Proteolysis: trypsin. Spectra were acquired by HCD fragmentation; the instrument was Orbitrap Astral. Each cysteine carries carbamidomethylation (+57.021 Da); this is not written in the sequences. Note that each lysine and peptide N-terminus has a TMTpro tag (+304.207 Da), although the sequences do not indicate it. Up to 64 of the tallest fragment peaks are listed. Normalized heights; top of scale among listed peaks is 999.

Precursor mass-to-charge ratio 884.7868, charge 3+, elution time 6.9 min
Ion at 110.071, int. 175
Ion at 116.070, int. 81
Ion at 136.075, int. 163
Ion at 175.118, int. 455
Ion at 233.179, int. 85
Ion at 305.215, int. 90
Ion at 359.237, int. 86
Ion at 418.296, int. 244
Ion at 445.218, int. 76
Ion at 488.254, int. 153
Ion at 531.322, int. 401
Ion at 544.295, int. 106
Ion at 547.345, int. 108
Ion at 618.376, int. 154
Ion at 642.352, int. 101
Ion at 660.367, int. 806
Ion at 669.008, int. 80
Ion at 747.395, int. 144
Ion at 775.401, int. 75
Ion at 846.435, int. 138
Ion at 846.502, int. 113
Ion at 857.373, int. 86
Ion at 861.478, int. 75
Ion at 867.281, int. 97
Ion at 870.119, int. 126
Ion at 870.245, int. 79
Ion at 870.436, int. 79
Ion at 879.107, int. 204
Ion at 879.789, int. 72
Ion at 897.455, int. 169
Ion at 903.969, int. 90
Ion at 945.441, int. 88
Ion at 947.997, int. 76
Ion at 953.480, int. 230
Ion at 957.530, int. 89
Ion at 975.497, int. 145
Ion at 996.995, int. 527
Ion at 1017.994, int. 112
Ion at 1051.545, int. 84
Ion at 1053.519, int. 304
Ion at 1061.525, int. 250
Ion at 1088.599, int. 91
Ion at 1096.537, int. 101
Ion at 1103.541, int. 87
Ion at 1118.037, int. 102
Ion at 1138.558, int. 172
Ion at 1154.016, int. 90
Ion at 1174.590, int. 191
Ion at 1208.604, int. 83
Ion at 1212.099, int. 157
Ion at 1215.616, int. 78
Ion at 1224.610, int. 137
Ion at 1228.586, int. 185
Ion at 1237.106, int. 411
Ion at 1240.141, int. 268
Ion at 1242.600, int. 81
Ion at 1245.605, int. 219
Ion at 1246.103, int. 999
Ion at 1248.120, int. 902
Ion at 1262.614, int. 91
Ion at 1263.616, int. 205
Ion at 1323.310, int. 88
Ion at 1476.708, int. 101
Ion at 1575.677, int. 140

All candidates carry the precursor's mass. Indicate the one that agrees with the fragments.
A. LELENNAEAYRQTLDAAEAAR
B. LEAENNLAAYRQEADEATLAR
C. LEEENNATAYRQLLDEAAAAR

B, LEAENNLAAYRQEADEATLAR.

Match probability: 99%
Assigned peaks:
ion	m/z
imm. Y	136.075
y1	175.118
intact tag	305.215
y3	359.237
b1	418.296
y5	531.322
b2	547.345
b3	618.376
y6-H2O	642.352
y6	660.367
y7	775.401
y8	846.435
b5	861.478
p-NH3³⁺	879.107
b13²⁺	903.969
y17²⁺	953.480
b6	975.497
b15²⁺	996.995
y18²⁺	1017.994
y19²⁺	1053.519
b16²⁺	1061.525
b7	1088.599
y10	1103.541
y20²⁺	1118.037
b18-H2O²⁺	1138.558
y11-NH3	1242.600
y13-NH3	1476.708